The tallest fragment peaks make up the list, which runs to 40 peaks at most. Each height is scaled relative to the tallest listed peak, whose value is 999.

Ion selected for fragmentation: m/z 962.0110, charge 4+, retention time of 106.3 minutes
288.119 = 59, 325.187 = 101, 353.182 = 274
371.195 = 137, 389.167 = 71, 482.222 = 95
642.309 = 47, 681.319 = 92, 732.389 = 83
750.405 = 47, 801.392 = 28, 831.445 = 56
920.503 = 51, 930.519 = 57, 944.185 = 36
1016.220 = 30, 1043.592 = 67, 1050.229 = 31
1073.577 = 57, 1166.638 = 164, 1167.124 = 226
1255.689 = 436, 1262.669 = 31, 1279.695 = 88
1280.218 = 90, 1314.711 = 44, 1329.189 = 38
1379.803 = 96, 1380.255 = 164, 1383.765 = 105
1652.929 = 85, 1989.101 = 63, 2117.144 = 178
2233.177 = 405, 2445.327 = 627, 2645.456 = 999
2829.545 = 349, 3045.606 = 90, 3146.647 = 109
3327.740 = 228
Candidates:
1. EQLEQATSEAISLLVDEAQHGLVKPDLVVSQLQEK: 0.99
Modifications: none; Calculated mass: 3844.0106 Da; Precursor error: +1.1 ppm; Bonds covered: 17 of 34; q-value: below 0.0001; Neutral mass: 3844.015 Da
Interpreted peaks:
ion	m/z
y6	732.39
y7	831.45
y8	930.52
y9	1043.59
y11	1255.69
y12	1383.77
y15	1652.93
y18	1989.10
y20	2233.18
y21++	1166.64
y22	2445.33
y23++	1279.70
y24	2645.46
y26	2829.55
y28	3045.61
y29	3146.65
b3	371.20
y24-NH3++	1314.71
y31-H2O	3327.74
b3-H2O	353.18
b4-H2O	482.22
b6-H2O	681.32
internal SEA	288.12
internal ATSE	389.17

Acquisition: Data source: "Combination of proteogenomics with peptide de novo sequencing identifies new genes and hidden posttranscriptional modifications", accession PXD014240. Derived from Sordaria macrospora. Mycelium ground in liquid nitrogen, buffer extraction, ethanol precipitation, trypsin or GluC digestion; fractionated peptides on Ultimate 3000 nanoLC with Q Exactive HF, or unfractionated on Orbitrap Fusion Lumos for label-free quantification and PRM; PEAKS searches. Conditions of this sample: strain: R19027 (wild type); genotype: wild type; genome: PRJNA391581; material: mycelium; time: 7 days; medium: BMM liquid medium; method: trypsin digestion, pH 8. enzyme=trypsin.